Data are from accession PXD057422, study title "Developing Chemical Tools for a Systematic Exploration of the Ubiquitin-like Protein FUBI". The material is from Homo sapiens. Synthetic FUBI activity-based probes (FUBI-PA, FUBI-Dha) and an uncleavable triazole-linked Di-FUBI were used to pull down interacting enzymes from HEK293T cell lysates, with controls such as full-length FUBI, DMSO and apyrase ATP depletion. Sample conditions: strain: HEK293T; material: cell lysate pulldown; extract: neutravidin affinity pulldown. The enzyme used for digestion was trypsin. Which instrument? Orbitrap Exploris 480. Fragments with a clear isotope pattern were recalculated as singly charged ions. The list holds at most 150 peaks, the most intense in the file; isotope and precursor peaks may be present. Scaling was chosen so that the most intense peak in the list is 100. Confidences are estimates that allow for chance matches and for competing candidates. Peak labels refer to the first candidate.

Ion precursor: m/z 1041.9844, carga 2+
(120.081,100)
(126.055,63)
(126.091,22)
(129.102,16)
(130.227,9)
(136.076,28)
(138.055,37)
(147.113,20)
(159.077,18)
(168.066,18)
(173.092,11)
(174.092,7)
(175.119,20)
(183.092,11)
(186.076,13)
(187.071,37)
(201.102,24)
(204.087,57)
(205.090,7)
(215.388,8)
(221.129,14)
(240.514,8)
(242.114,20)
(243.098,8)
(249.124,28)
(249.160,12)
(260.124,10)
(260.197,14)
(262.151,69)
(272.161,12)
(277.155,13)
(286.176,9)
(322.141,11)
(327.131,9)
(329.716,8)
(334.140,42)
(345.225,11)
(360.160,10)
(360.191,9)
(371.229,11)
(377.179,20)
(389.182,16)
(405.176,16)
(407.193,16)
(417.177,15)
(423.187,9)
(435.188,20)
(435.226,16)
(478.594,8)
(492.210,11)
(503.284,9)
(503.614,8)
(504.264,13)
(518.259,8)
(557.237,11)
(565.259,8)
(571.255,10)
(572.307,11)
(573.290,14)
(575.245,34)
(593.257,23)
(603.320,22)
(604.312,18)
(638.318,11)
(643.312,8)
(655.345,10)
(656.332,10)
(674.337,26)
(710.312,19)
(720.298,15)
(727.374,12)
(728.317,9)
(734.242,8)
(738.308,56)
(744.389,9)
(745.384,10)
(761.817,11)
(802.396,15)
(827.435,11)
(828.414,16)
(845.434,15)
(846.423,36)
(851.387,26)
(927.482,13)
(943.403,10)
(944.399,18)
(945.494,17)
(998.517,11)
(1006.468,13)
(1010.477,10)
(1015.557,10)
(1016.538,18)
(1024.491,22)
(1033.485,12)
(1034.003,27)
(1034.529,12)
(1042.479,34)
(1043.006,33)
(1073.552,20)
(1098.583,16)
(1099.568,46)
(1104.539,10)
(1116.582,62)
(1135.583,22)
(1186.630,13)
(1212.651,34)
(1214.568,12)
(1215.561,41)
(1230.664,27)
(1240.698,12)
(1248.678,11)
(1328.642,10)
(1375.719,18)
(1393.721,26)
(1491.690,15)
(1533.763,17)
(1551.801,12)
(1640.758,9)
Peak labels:
m/z 120.081: immonium F
m/z 129.102: y1-H2O
m/z 136.076: immonium Y
m/z 147.113: y1
m/z 159.077: a2
m/z 187.071: b2
m/z 242.114: int TGT-H2O
m/z 260.124: int TGT
m/z 260.197: y2
m/z 272.161: int TAV
m/z 286.176: int ITA
m/z 322.141: int GTY
m/z 334.140: b3
m/z 371.229: y3-H2O
m/z 407.193: a4
m/z 417.177: b4-H2O
m/z 423.187: int TGTY
m/z 435.188: b4
m/z 435.226: int GTYI
m/z 492.210: b5
m/z 503.284: y4
m/z 565.259: a6
m/z 572.307: y5-H3PO4
m/z 575.245: b6-H2O
m/z 593.257: b6
m/z 738.308: b7-H2O
m/z 744.389: y7-H3PO4
m/z 845.434: y8-H3PO4
m/z 851.387: b8-H2O
m/z 1116.582: y11-H3PO4
m/z 1214.568: y11
Possible identities: {"GEFTGTYITAVTATS(ph)NEIK": "70%", "GEFTGTYITAVT(ph)ATSNEIK": "15%", "GEFTGTYITAVTAT(ph)SNEIK": "10%"}
Too few site-determining ions to place the modification firmly.
Observed mass: 2081.954 Da